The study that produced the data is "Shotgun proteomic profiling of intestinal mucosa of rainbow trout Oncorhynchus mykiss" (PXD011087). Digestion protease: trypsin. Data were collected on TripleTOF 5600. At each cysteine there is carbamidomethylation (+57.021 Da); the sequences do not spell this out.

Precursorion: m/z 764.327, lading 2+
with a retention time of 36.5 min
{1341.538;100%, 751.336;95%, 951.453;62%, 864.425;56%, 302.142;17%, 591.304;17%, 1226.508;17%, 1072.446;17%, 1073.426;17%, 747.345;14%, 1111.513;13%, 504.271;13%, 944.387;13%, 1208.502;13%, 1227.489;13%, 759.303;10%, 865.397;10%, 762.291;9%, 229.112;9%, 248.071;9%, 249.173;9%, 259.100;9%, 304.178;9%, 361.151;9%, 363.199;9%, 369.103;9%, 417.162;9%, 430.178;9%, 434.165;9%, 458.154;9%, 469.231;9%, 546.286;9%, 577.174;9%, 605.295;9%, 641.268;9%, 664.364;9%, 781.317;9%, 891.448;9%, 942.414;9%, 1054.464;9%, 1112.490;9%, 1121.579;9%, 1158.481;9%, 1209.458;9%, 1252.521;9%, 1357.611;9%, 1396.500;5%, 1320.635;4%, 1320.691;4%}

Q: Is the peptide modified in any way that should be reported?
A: No, nothing to report.

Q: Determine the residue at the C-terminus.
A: R, that is, arginine.

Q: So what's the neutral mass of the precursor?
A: (m/z − 1.00728) × 2 = 1526.639 Da.

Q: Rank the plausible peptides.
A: {"SVDDCSICSTVER": "99%"}

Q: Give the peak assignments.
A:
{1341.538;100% y11, 751.336;95% y6, 951.453;62% y8, 864.425;56% y7, 302.142;17% none, 591.304;17% y5, 1226.508;17% y10, 1072.446;17% none, 1073.426;17% none, 747.345;14% none, 1111.513;13% none, 504.271;13% y4, 944.387;13% none, 1208.502;13% y10-H2O, 1227.489;13% none, 759.303;10% b7-H2O, 865.397;10% none, 762.291;9% none, 229.112;9% none, 248.071;9% internal CS, 249.173;9% none, 259.100;9% none, 304.178;9% none, 361.151;9% internal CSI, 363.199;9% none, 369.103;9% none, 417.162;9% b4, 430.178;9% none, 434.165;9% none, 458.154;9% none, 469.231;9% none, 546.286;9% none, 577.174;9% none, 605.295;9% none, 641.268;9% none, 664.364;9% none, 781.317;9% none, 891.448;9% none, 942.414;9% none, 1054.464;9% none, 1112.490;9% none, 1121.579;9% none, 1158.481;9% none, 1209.458;9% none, 1252.521;9% none, 1357.611;9% none, 1396.500;5% none, 1320.635;4% none, 1320.691;4% none}